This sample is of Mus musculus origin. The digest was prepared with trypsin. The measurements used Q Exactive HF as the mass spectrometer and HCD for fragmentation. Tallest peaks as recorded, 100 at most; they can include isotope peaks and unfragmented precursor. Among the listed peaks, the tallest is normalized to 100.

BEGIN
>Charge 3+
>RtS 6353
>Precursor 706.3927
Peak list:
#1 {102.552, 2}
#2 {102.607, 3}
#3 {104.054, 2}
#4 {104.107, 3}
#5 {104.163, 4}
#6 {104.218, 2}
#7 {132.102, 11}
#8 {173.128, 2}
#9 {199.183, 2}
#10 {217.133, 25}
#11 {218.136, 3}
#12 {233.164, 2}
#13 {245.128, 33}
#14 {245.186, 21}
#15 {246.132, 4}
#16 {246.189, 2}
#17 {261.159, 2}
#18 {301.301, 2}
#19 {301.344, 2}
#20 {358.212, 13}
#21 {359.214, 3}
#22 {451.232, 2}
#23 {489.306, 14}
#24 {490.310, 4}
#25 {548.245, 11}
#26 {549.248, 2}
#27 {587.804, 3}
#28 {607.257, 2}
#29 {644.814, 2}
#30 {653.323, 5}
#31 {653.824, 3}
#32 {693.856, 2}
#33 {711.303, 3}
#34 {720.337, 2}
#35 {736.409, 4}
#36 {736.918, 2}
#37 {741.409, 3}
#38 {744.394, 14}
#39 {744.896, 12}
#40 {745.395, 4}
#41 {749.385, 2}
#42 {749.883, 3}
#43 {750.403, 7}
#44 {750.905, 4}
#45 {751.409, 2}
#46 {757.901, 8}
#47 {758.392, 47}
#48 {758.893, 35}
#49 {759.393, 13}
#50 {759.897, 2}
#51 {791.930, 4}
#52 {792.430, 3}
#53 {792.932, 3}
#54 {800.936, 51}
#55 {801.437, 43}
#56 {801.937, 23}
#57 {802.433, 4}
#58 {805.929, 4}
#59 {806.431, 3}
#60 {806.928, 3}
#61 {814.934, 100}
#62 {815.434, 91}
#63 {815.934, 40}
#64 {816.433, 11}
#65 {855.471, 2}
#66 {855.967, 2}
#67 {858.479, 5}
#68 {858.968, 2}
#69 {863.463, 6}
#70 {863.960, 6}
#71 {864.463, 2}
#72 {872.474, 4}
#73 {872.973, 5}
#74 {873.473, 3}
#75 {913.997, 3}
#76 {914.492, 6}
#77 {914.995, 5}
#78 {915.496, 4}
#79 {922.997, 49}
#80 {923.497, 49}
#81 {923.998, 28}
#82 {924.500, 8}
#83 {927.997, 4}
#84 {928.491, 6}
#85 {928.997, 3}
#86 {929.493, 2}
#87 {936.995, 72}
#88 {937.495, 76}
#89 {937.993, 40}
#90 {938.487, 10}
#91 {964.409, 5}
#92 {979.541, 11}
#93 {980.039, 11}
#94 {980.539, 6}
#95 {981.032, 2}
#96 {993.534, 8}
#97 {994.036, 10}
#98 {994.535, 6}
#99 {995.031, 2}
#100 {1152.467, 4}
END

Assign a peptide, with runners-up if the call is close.
1. EFRDYPPLRMPIIPFLL, probability 99%

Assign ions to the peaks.
104.054: immonium M, 132.102: y1, 217.133: internal PF-28, 218.136: internal PF-28 iso1, 233.164: internal FL-28, 245.128: internal PF, 245.186: y2, 246.132: internal PF iso1, 246.189: y2 iso1, 261.159: internal FL, 358.212: internal IPF, 359.214: internal IPF iso1, 489.306: y4, 490.310: y4 iso1, 548.245: b4, 549.248: b4 iso1, 587.804: b9^2+, 644.814: b10-17^2+, 653.323: b10^2+, 653.824: b10^2+ iso1, 711.303: b5, 749.385: b12-18^2+, 749.883: b12-17^2+, 758.392: b12^2+, 758.893: b12^2+ iso1, 759.393: b12^2+ iso2, 759.897: b12^2+ iso3, 805.929: b13-18^2+, 806.431: b13-18^2+ iso1, 806.928: b13-18^2+ iso2, 814.934: b13^2+, 815.434: b13^2+ iso1, 815.934: b13^2+ iso2, 816.433: b13^2+ iso3, 863.463: b14^2+, 863.960: b14^2+ iso1, 864.463: b14^2+ iso2, 927.997: b15-18^2+, 928.491: b15-18^2+ iso1, 928.997: b15-18^2+ iso2, 929.493: b15-18^2+ iso3, 936.995: b15^2+, 937.495: b15^2+ iso1, 937.993: b15^2+ iso2, 938.487: b15^2+ iso3, 993.534: b16^2+, 994.036: b16^2+ iso1, 994.535: b16^2+ iso2, 995.031: b16^2+ iso3

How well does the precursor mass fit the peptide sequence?
The expected m/z is 706.3921, making the error +0.9 ppm.

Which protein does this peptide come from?
Very-long-chain enoyl-CoA reductase (Tecr, Q9CY27), residues 292 to 308.

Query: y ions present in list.
y1, y2 and y4.

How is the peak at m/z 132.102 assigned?
m/z 132.102 = y1; the last residue (L), charge 1+.